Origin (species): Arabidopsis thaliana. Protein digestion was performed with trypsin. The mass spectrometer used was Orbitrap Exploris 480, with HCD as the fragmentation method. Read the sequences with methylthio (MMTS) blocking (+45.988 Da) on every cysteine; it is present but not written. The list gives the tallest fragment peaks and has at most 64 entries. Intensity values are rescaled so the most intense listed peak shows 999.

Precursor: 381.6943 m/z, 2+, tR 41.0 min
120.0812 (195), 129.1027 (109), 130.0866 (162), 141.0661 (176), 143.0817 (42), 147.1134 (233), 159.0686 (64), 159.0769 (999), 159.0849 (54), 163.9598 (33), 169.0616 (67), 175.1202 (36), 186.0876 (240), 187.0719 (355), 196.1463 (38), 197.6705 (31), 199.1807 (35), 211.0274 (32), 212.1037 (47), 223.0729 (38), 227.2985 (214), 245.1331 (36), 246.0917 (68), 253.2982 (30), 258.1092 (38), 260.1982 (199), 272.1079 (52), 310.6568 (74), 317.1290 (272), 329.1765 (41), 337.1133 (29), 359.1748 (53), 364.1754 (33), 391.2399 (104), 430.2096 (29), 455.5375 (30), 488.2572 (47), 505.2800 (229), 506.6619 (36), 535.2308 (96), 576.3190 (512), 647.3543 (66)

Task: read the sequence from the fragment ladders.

Neutral mass 761.374 Da (precursor m/z 381.6943, 2+).

Stepping through the y ions from the C-terminus, beginning from water plus a proton (19.018):
y1 147.1134: +128.0956 = K
y2 260.1982: +113.0848 = L/I
y3 391.2399: +131.0417 = M
y4 505.2800: +114.0401 = N
y5 576.3190: +71.0390 = A
y6 647.3543: +71.0353 = A
MH+ minus the last y ion: 115.03 = D

Stepping through the b ions from the N-terminus, beginning from a proton (1.007):
b(n) 187.0719: +186.0646 = possibly W, or A + D, or E + G (order not shown)
b(n) 258.1092: +71.0373 = A

Matched to DAANMLK, 761.374 Da calc. Caveat: nothing in these steps tells L from I.

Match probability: 99%
Fragment annotation: 129.1027: y1-H2O, 130.0866: y1-NH3, 143.0817: int. AA, 147.1134: y1, 159.0769: a2, 169.0616: b2-H2O, 186.0876: int. AN, 187.0719: b2, 245.1331: int. ML, 246.0917: int. NM, 258.1092: b3, 260.1982: y2, 317.1290: int. ANM, 359.1748: int. NML, 391.2399: y3, 430.2096: int. ANML, 488.2572: y4-NH3, 505.2800: y4, 576.3190: y5, 647.3543: y6